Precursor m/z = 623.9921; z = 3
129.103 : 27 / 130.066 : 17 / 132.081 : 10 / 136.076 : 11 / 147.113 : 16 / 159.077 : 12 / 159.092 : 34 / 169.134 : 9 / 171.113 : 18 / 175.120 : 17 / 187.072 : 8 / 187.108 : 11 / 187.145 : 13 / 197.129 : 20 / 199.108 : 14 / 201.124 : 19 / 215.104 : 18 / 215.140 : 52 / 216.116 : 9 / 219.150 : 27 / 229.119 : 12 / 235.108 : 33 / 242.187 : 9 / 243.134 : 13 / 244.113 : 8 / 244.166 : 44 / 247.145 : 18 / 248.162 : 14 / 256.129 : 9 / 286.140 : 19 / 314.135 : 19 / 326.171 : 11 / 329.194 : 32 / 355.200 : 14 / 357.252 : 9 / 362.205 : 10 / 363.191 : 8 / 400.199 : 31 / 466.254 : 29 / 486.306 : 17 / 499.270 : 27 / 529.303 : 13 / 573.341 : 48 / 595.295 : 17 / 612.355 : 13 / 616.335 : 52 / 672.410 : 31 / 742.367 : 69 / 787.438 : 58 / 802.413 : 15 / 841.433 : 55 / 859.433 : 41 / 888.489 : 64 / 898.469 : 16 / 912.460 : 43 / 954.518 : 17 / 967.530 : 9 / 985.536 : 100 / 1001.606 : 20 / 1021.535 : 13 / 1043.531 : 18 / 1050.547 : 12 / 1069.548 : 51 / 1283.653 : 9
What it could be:
* YVHVIADGGVGWSGDLPK, probability 0.90
PTMs: none
Calculated mass: 1868.9421 Da
Share of listed intensity explained: 31%
Bond coverage: 11 of 17
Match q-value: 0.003
Protein: Oxidoreductase (SRIMR7_22680, A0ABY3Z624)
Species: Streptomyces rimosus
Measured neutral mass: 1868.954 Da
Residues whose order the peaks leave open: Y1-H3, A6-G9, G14-D15
Ion assignments: y1-H2O 129.103; immonium Y 136.076; y1 147.113; immonium W 159.092; y2 244.166; internal GDL 286.140; internal DLP 326.171; y3 357.252; b3 400.199; b4 499.270; y5 529.303; b5 612.355; y6 616.335; y7 802.413; y8-H2O 841.433; y8 859.433; b9 912.460; b11-H2O 1050.547

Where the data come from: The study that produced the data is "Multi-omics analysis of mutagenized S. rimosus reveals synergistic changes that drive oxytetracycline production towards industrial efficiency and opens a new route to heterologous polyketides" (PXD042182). The sample was prepared from Streptomyces rimosus subsp. rimosus. Digestion was done with trypsin. Run on Q Exactive HF. The software merged each recognised isotope cluster into one peak at charge 1.